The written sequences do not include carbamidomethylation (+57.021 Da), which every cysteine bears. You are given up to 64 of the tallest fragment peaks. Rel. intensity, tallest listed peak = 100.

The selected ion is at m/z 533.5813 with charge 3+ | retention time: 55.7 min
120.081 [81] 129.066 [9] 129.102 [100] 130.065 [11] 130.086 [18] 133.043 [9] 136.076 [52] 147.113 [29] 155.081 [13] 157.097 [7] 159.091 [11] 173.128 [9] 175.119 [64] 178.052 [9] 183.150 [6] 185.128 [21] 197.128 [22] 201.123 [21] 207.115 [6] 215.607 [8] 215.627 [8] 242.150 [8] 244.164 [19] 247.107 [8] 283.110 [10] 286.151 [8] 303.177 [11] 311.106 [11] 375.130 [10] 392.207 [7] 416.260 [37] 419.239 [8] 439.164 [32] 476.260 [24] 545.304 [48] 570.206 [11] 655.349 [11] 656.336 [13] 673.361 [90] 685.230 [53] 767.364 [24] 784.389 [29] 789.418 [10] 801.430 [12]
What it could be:
#1 M[Oxidation]YQMDIQQELQR - very strong
Modifications: oxidation on M1 | Elemental formula: C66H107N19O23S2 | Mass error: -0.5 ppm | Explained intensity: 51% | Cleavages seen: 9 of 11 | Protein: Apolipoprotein B-100 (APOB, P04114) | Residues whose order the peaks leave open: M1-Y2, I6-Q7
Annotation: y1 = 175.119, y2 = 303.177, y3 = 416.260, y4 = 545.304, y5 = 673.361, b2 = 311.106, b3 = 439.164, b4 = 570.206, b5 = 685.230, y2-NH3 = 286.151, y5-H2O = 655.349, y5-NH3 = 656.336, y6-NH3 = 784.389, y6-H2O²⁺ = 392.207, b2-CH4SO = 247.107, a2 = 283.110, IQ internal = 242.150, QMD internal = 375.130, immonium Y = 136.076

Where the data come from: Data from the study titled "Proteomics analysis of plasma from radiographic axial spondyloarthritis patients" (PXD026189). Source species: Homo sapiens. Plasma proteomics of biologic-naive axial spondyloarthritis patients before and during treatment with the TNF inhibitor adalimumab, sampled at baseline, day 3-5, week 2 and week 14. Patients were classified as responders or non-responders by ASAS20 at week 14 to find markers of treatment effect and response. Sample details: material: depleted plasma; time: baseline; treatment: none (pre-treatment); clinical group: axial spondyloarthritis, responder. The enzyme used for digestion was trypsin. Analysis was carried out on Q Exactive HF.